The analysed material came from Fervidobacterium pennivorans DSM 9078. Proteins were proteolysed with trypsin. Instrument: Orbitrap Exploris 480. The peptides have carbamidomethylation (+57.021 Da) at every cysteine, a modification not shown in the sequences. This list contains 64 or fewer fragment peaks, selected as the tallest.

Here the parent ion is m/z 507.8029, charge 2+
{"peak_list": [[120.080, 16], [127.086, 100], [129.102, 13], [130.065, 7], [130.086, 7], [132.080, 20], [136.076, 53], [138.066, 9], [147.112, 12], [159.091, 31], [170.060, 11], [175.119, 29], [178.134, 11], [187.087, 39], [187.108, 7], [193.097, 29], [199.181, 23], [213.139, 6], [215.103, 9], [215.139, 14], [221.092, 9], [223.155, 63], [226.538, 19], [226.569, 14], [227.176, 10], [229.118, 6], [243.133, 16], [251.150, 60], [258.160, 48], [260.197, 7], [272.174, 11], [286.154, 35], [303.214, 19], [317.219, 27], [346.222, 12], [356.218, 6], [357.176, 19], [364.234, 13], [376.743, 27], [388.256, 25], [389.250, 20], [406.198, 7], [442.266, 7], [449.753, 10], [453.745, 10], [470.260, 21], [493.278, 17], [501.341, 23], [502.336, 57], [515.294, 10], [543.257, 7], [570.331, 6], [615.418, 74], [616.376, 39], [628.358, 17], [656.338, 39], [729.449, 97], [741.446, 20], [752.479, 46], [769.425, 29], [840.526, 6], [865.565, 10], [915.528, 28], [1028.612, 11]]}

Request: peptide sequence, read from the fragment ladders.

The neutral mass of the precursor (m/z 507.8029, 2+) is 1013.591 Da.

y series, C-terminal end first, starting from the mass of water plus a proton (19.018):
y1 147.112: +128.094 = K
y2 260.197: +113.085 = L/I
y3 317.219: +57.022 = G
y4 388.256: +71.037 = A
y5 501.341: +113.085 = L/I
y6 616.376: +115.035 = D
y7 729.449: +113.073 = L/I
y8 915.528: +186.079 = W
Intact peptide (MH+) less the final y ion: 99.07 = V

Record: peptide VWIDIAGLK, matched; mass 1013.591 Da, calculated. Caveat: nothing in these steps tells L from I.

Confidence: 99%
Ion assignments: y1 (147.112) | y2 (260.197) | y3 (317.219) | y4 (388.256) | y5 (501.341) | y6 (616.376) | y7 (729.449) | y8 (915.528) | b2 (286.154) | y1-18 (129.102) | y1-17 (130.086) | y7-18^2 (356.218) | y8-17^2 (449.753) | a2 (258.160) | internal DIAG (357.176) | imm(W) (159.091)
Probably co-isolated: HLIEYLHLLTLR [z=3] - y1 (175.119) | b2 (251.150) | b3 (364.234) | y3 (389.250) | b4 (493.278) | y4 (502.336) | y5 (615.418) | b5 (656.338) | y6 (752.479) | b6 (769.425) | y7 (865.565)